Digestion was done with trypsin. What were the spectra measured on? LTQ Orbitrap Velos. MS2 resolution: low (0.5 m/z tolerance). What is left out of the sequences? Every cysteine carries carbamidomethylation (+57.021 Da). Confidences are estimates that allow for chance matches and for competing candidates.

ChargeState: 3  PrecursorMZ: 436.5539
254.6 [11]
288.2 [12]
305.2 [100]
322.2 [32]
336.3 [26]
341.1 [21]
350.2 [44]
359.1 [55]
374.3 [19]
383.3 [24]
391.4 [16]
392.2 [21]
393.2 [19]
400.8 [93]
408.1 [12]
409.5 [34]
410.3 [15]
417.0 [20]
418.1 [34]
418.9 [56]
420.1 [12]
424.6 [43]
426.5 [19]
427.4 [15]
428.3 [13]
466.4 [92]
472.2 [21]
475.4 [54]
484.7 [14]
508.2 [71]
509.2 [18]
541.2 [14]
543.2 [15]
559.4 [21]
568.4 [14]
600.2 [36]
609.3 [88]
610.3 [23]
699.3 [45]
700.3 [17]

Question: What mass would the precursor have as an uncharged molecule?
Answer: 1306.640 Da; that is (m/z − 1.00728) times 3.

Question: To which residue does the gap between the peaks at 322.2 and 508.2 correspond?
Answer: A difference of 186.0 is observed; it matches tryptophan (W), residue mass 186.1.

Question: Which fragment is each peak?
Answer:
254.6  y(3)^2+
322.2  y(2)
341.1  b(3)-H2O or b(7)-H2O^2+
350.2  b(7)^2+
359.1  b(3)
383.3  y(6)^2+
400.8  b(8)^2+
418.9  y(7)^2+
472.2  b(4)
475.4  y(8)^2+
484.7  b(9)-H2O^2+
508.2  y(3)
509.2  y(3) isotope
543.2  b(5)
568.4  y(9)^2+
600.2  b(6)
609.3  y(4)
610.3  y(4) isotope
699.3  b(7)
700.3  b(7) isotope

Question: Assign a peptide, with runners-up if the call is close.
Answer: DGWLAGVTWFR [confident, 99%]

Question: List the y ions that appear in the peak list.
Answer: y2, y3, y4, y6, y7, y8 and y9.

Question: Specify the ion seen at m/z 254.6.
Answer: The ion at m/z 254.6 is y(3)^2+, corresponding to the last 3 residues (WFR), charge 2+.

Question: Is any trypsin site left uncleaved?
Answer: None.